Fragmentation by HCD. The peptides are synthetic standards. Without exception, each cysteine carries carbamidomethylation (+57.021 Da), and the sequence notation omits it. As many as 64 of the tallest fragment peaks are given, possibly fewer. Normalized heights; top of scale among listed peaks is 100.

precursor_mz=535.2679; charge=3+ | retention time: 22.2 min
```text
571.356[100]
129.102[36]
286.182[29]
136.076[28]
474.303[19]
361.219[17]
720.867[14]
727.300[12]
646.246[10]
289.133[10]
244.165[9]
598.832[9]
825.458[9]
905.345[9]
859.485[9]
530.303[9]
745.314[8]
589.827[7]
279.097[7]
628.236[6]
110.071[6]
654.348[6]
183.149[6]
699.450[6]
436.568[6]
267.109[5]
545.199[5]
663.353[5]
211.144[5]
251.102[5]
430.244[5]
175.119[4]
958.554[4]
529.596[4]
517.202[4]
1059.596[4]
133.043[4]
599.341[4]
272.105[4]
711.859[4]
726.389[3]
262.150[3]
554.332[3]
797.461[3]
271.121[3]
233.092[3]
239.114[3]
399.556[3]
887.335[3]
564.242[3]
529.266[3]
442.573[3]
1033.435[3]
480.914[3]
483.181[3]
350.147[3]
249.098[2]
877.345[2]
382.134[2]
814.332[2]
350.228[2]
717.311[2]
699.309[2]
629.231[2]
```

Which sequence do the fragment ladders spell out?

The precursor at m/z 535.2679 with charge 3+ has a neutral mass of 1602.782 Da.

Starting from water plus a proton (19.018), the y series reads from the C-terminus:
y1 175.119: +156.101 = R
y2 262.150: +87.031 = S
y3 361.219: +99.069 = V
y4 474.303: +113.084 = L/I
y5 571.356: +97.053 = P
y6 699.450: +128.094 = K
y7 859.485: +160.035 = C(+57.02)
y8 958.554: +99.069 = V
y9 1059.596: +101.042 = T
Delta (MH+ - last y): 544.19 = residues not identified by this step

Reading the b ions from the N-terminus, with a proton (1.007) as the start:
b2 279.097: +278.090 = maybe D + Y, or F + M, or M + M(+15.99); order not shown
b4 545.199: +266.102 = maybe E + H; order not shown
b5 646.246: +101.047 = T
b6 745.314: +99.068 = V
b7 905.345: +160.031 = C(+57.02)
b8 1033.435: +128.090 = K

What the steps support is {278.090}{266.102}TVCKPLVSR; they leave the rest open. Each L may be isoleucine.

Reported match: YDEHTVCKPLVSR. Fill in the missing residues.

278.090 = YD (calculated 278.090)
266.102 = EH (calculated 266.102)
Whole peptide: calculated 1602.782 Da, measured 1602.782.

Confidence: 0.99
Identified fragments:
y1 175.119
y2 262.150
y3 361.219
y4 474.303
y5 571.356
y5++ 286.182
y6 699.450
y6++ 350.228
y7 859.485
y7++ 430.244
y8 958.554
y9 1059.596
y9++ 530.303
y10++ 598.832
y10+++ 399.556
y11++ 663.353
y11+++ 442.573
y12++ 720.867
y12+++ 480.914
b2 279.097
b4 545.199
b5 646.246
b6 745.314
b7 905.345
b8 1033.435
y5-NH3 554.332
y10-H2O++ 589.827
y11-H2O++ 654.348
y12-H2O++ 711.859
b5-H2O 628.236
b6-H2O 727.300
b7-H2O 887.335
a2 251.102
a4 517.202
a7 877.345
p-H2O+++ 529.266
p-NH3+++ 529.596
internal PL-CO 183.149
internal PL 211.144
internal HT 239.114
internal EH-H2O 249.098
internal EH 267.109
internal CK 289.133
internal DEH 382.134
internal DEHT 483.181
imm(H) 110.071
imm(C(cam)) 133.043
imm(Y) 136.076